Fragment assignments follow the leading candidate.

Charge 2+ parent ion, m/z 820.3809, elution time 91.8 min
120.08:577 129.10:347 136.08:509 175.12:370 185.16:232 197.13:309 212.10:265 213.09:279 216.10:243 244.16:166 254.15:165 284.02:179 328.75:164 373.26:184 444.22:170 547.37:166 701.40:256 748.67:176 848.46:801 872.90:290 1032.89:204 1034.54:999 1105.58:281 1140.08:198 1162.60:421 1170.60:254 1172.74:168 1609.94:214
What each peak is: y1 (175.12) | y3 (373.26) | y6 (701.40) | y7 (848.46) | y8 (1034.54) | y9 (1105.58) | y10 (1162.60) | TN internal (216.10) | immonium F (120.08)
Best hit: DTNM(ox)GAWFEAQVVR
Confidence: 0.99
Modifications: oxidation on M4; Chemical formula: C71H106N20O23S; Calculated mass: 1638.7460 Da; Cleavages seen: 7 of 13; Measured neutral mass: 1638.747 Da; Order not fixed by the main ion series: D1-M4, E9-Q11

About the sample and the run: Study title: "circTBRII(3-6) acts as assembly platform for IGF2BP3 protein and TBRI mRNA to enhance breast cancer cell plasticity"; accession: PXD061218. The origin of the sample is Homo sapiens. The sample: strain: MDA-MB-231; material: cell lysate; extract: RNA pull-down with biotinylated antisense probe, on-bead tryptic digest. Digestion of the proteins employed trypsin. Mass spectrometer: Orbitrap Exploris 480. Fragmentation method: HCD.